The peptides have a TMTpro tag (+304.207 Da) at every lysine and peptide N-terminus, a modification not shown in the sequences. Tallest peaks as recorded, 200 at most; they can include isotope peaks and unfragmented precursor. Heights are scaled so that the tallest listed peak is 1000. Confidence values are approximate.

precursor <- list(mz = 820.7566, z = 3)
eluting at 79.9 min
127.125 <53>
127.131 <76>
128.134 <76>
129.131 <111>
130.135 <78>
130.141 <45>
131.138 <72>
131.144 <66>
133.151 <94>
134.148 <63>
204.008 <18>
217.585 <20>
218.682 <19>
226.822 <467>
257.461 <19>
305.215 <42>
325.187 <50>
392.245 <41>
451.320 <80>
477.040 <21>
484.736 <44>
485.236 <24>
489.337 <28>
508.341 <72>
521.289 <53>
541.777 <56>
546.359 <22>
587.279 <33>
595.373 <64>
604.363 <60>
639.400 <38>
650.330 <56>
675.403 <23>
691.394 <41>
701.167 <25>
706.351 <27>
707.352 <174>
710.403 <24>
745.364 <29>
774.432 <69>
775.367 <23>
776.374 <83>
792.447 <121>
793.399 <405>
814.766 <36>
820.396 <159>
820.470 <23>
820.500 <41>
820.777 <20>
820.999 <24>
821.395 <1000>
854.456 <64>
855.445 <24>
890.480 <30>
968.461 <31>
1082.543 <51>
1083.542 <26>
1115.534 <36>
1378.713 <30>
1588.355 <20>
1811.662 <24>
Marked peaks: 792.45 (b5); 129.13 (tag reporter); 133.15 (tag reporter); 451.32 (y1); 130.14 (tag reporter); 127.13 (tag reporter); 128.13 (tag reporter); 508.34 (y2); 131.14 (tag reporter); 774.43 (b5-H2O); 131.14 (tag reporter); 595.37 (y3); 854.46 (y6); 134.15 (tag reporter); 604.36 (b3); 541.78 (y8^2); 127.13 (tag reporter); 1082.54 (y8); 325.19 (internal PLN); 130.14 (tag reporter); 484.74 (y7-NH3^2); 305.22 (cleaved tag); 691.39 (b4); 587.28 (internal PLNFD); 968.46 (y7-NH3); 1378.71 (b10); 489.34 (b2); 1083.54 (y8 M+1); 485.24 (y7-NH3^2 M+1); 710.40 (y4)
ID: AIDSTPLNFDPMGSDSGK 0.99
Elemental formula: C94[13C]14H172N22[15N]4O36S
Error: -0.8 ppm
Share of listed intensity explained: 37%
Backbone bonds with an ion: 10 of 17
From protein: Peptidoglycan-associated lipoprotein (pal, Q6MQ51)
Organism: Bdellovibrio bacteriovorus
Observed mass: 2459.248 Da
Termini: one end was not made by the enzyme

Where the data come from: The enzyme used for digestion was trypsin. Run on Orbitrap Fusion Lumos.